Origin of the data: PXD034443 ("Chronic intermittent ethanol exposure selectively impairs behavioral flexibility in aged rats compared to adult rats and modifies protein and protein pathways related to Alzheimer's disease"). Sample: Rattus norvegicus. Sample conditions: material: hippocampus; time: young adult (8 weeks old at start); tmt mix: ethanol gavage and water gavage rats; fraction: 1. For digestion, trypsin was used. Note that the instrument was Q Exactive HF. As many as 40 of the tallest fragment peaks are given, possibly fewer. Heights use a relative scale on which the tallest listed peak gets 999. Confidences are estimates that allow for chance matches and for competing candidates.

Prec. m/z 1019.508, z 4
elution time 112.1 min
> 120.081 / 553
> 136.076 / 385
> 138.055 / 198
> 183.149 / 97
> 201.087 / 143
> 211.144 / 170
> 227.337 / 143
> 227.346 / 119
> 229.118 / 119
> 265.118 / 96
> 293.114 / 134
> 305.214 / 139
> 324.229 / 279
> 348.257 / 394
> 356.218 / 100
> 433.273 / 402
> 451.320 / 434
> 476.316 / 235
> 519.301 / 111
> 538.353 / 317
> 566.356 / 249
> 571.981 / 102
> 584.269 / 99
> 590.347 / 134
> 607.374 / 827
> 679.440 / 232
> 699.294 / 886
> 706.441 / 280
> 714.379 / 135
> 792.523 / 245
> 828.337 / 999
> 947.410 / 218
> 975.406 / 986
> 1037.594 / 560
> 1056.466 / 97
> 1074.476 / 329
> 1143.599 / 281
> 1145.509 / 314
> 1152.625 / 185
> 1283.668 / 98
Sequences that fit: {"[TMTpro]-QC[Trioxidation]DEFVAEYEPLLLEILVEVM[Oxidation]DPSFVC[Carbamidomethyl]SK[TMTpro]": "very low, 35%"}
Peak annotations: 120.081 = imm F, 136.076 = imm Y, 183.149 = internal PL-CO, 201.087 = internal AE, 211.144 = internal PL, 229.118 = internal VE, 265.118 = internal EY-CO, 293.114 = internal EY, 305.214 = cleaved tag, 324.229 = internal PLL, 356.218 = internal LLE, 433.273 = b1, 451.320 = y1, 538.353 = y2, 566.356 = internal PLLLE, 584.269 = b2, 679.440 = internal PLLLEI, 699.294 = b3, 828.337 = b4, 947.410 = a5, 975.406 = b5, 1056.466 = b6-H2O, 1074.476 = b6, 1145.509 = b7